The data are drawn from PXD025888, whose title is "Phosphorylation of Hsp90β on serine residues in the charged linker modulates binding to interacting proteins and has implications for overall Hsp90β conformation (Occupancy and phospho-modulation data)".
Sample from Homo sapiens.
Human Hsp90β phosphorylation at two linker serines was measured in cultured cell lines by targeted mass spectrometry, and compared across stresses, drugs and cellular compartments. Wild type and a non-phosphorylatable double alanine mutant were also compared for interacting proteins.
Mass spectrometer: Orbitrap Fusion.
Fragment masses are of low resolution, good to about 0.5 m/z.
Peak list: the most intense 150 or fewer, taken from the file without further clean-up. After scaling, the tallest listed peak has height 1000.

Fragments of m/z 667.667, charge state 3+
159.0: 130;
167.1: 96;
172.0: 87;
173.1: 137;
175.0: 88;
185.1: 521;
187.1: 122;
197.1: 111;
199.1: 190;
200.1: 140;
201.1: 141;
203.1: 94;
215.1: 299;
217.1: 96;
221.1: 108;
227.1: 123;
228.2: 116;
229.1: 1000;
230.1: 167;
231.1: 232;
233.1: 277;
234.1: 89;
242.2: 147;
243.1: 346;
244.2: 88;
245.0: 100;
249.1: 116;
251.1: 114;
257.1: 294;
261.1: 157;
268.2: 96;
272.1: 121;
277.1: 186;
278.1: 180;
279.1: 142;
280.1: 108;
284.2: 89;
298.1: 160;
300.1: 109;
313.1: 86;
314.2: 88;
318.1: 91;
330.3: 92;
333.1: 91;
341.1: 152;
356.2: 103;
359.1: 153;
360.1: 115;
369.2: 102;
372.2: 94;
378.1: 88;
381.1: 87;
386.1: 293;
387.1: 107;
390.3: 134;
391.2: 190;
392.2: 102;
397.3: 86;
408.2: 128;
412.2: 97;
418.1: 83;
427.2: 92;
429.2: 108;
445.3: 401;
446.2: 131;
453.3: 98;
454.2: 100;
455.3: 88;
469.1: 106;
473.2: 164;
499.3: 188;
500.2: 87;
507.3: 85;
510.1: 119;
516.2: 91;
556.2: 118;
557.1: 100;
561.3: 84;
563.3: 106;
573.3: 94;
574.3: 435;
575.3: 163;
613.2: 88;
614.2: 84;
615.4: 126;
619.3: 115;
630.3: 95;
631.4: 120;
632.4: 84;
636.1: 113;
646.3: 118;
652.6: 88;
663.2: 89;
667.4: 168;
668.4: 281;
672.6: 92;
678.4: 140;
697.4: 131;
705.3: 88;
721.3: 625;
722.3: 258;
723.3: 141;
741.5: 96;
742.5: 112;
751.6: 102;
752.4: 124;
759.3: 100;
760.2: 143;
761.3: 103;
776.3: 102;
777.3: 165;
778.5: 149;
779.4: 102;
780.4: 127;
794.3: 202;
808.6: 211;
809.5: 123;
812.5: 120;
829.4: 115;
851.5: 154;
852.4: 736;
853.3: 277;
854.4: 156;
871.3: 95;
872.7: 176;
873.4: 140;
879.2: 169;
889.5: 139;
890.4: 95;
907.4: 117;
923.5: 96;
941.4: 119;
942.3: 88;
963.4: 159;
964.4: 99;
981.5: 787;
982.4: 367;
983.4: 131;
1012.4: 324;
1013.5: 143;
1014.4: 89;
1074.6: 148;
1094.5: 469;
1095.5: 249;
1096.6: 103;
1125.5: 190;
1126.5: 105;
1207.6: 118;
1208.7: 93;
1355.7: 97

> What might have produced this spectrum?
YNLMNSAIIEMFEFIR[Label:13C(6)15N(4)]
Estimated confidence: almost certain, 99%

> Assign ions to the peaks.
y1 = 185.1, y2 = 298.1, y3 = 445.3, y4 = 574.3, y5 = 721.3, y6 = 852.4, y7 = 981.5, y8 = 1094.5, y9 = 1207.6, b3 = 391.2, b7 = 794.3, b8 = 907.4, b8++ = 454.2, y1-H2O = 167.1, y7-H2O = 963.4, b7-H2O = 776.3, b7-NH3 = 777.3, b6-H2O or b12-H2O++ = 705.3, y3 M+1 = 446.2, y5 M+1 = 722.3, y6 M+1 = 853.3, y7 M+1 = 982.4, y8 M+1 = 1095.5, y9 M+1 = 1208.7